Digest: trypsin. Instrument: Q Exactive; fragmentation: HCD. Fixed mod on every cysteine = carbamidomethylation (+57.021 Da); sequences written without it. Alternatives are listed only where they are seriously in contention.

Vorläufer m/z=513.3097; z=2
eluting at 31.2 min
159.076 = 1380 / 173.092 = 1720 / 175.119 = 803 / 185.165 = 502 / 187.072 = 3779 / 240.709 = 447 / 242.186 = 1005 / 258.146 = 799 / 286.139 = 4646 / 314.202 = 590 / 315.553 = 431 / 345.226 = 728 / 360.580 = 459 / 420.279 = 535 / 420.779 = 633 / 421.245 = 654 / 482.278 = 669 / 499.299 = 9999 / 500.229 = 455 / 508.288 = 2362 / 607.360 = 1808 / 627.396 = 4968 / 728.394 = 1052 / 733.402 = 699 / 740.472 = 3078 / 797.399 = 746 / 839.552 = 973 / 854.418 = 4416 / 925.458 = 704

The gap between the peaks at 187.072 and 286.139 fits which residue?
Measured gap 99.067 versus residue mass 99.068: a match to valine (V).

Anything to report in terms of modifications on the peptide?
Negative.

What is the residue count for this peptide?
9 residues in total.

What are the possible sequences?
1. GEVLKPINR - 99%

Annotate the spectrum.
[(159.076, "a2"), (175.119, "y1"), (187.072, "b2"), (242.186, "internal LK"), (258.146, "a3"), (286.139, "b3"), (314.202, "y5^2+"), (420.279, "y7^2+"), (482.278, "y4-NH3"), (499.299, "y4"), (627.396, "y5"), (740.472, "y6"), (839.552, "y7")]

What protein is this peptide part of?
N-methylhydantoinase A (hyuA, O66925), residues 124 to 132.

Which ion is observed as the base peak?
It is y4 at m/z 499.299: the last 4 residues (PINR), charge 1+.

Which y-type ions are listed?
y1, y4, y5, y6 and y7.